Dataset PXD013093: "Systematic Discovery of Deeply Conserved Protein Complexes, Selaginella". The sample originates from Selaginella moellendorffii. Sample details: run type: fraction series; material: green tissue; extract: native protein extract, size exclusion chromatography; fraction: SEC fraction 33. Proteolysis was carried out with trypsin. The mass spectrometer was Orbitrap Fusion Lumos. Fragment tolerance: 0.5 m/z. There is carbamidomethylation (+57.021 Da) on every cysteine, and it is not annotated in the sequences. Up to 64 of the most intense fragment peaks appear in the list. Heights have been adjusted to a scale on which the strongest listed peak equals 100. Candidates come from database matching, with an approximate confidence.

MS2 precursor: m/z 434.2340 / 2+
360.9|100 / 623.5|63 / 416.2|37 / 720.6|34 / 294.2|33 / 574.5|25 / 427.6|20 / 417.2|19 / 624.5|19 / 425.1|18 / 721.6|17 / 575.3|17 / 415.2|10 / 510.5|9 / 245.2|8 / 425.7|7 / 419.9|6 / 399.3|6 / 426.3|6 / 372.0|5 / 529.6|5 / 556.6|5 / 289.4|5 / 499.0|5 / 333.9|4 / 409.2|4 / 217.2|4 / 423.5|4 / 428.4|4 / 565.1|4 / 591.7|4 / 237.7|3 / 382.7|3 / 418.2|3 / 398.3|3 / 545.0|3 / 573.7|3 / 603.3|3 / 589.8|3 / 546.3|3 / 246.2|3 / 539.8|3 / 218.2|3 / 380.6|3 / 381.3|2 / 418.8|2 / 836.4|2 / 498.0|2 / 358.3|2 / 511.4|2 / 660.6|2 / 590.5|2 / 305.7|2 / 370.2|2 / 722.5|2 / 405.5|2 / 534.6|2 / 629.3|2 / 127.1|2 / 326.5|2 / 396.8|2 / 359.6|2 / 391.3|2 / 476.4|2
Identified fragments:
245.2: b2
294.2: y2
358.3: b3
360.9: y6²⁺
423.5: y3
510.5: y4
511.4: y4 13C
574.5: b5
623.5: y5
624.5: y5 13C
720.6: y6
ID: FPLSEFK [98%]
PTMs: none
Chemical formula: C43H62N8O11
Precursor mass error: -0.4 ppm
Intensity explained: 51%
Backbone bonds with an ion: 5 of 6
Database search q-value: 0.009